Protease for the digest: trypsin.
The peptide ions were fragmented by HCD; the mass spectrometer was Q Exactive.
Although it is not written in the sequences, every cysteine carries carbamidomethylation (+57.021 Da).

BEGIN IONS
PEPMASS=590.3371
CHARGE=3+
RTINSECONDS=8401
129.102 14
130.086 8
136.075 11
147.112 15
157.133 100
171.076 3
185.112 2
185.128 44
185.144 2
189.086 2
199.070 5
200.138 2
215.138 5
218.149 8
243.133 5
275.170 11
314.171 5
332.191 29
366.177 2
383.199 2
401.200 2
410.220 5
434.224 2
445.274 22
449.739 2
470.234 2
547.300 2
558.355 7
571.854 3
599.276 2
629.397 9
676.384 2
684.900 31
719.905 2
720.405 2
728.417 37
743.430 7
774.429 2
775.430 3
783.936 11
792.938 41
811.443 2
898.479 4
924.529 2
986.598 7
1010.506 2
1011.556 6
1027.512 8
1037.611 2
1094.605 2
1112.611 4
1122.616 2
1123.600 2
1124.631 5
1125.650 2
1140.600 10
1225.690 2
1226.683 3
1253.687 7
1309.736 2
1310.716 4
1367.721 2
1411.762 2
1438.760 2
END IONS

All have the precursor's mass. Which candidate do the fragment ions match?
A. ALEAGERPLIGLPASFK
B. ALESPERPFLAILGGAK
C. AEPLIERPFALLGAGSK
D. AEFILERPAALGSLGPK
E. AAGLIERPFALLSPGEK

Option B: ALESPERPFLAILGGAK. Totals of matched b and y ions: 5 for A, 17 for B, 2 for C, 1 for D and 2 for E.

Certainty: high
Annotated peaks: y1 = 147.112 | y2 = 218.149 | y3 = 275.170 | y4 = 332.191 | y5 = 445.274 | y6 = 558.355 | y7 = 629.397 | y10 = 986.598 | y11^2+ = 571.854 | y13^2+ = 684.900 | y14^2+ = 728.417 | y15^2+ = 792.938 | b2 = 185.128 | b3 = 314.171 | b4 = 401.200 | b9 = 1027.512 | b10 = 1140.600 | y1-18 = 129.102 | y1-17 = 130.086 | y2-18 = 200.138 | y13-17^2+ = 676.384 | y14-17^2+ = 719.905 | y15-18^2+ = 783.936 | b7-18^2+ = 383.199 | a2 = 157.133 | a10 = 1112.611 | int(LE-28) = 215.138 | int(LE) = 243.133 | int(SPER) = 470.234 | y14-17^2+ isotope = 720.405